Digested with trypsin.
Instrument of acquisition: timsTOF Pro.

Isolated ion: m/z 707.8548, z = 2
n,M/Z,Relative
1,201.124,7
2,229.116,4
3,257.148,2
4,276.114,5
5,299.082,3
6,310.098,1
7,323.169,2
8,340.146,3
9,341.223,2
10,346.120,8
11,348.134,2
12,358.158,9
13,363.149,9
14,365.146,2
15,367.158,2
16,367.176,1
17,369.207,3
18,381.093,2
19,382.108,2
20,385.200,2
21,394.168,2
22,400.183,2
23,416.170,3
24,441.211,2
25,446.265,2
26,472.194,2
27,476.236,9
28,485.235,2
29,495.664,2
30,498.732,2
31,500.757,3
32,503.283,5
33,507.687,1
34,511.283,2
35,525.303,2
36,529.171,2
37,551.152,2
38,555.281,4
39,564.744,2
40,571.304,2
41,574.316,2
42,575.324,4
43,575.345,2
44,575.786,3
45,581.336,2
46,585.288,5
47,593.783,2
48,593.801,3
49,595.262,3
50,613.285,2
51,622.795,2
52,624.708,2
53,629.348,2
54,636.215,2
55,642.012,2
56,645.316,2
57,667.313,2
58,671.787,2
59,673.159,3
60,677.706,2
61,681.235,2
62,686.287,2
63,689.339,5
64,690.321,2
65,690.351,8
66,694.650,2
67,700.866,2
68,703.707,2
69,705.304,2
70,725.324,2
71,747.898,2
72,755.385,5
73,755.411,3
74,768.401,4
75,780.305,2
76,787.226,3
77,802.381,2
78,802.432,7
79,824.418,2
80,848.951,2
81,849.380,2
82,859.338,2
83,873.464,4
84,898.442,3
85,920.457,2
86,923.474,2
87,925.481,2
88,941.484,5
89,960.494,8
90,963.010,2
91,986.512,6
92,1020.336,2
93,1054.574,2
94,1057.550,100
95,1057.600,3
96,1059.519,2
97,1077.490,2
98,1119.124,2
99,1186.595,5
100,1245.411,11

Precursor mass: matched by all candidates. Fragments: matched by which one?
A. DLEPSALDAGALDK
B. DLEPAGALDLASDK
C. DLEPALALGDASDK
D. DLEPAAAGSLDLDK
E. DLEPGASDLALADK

A = DLEPSALDAGALDK. Looking at matched b and y ions, we get 13 for A, 6 for B, 6 for C, 7 for D and 7 for E.

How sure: high, 99%
Fragment annotation:
446.265 y4
503.283 y5
574.316 y6
689.339 y7
802.432 y8
873.464 y9
960.494 y10
1057.550 y11
1186.595 y12
593.801 y12^2
229.116 b2
358.158 b3
613.285 b6
585.288 y12-NH3^2
340.146 b3-H2O
595.262 b6-H2O
201.124 a2